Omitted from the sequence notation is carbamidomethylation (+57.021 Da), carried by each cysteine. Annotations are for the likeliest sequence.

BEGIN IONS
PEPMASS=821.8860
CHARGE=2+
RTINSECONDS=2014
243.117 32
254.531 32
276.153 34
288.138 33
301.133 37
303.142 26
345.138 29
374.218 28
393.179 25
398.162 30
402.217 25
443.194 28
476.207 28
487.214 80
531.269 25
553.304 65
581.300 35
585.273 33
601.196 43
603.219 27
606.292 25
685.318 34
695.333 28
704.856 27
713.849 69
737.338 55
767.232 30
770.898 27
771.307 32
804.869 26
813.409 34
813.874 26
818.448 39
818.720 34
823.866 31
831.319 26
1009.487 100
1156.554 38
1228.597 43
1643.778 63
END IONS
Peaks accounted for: 276.153 = y2, 1009.487 = y9, 1156.554 = y10, 713.849 = y14 2+, 345.138 = b4, 487.214 = b6, 398.162 = b5-H2O
Assignment: SEAGAAFGDDAVYIEK - probable
Modified residues: none | Chemical formula: C72H107N17O27 | Theoretical neutral mass: 1641.7522 Da | Precursor error: +3.2 ppm | Matched intensity: 26% | Protein: Biotin carboxylase (accC, Q57DK3) | Protein positions: 186-201 | Protein's organism: Brucella abortus

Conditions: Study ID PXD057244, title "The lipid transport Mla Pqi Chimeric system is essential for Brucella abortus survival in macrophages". The analysed material came from Brucella abortus. Sample conditions: material: cell lysate; extract: Strep-tag affinity pull-down of MpcA (MagStrep XT beads). Protein cleavage by trypsin. The mass spectrometer used for acquisition was timsTOF Pro.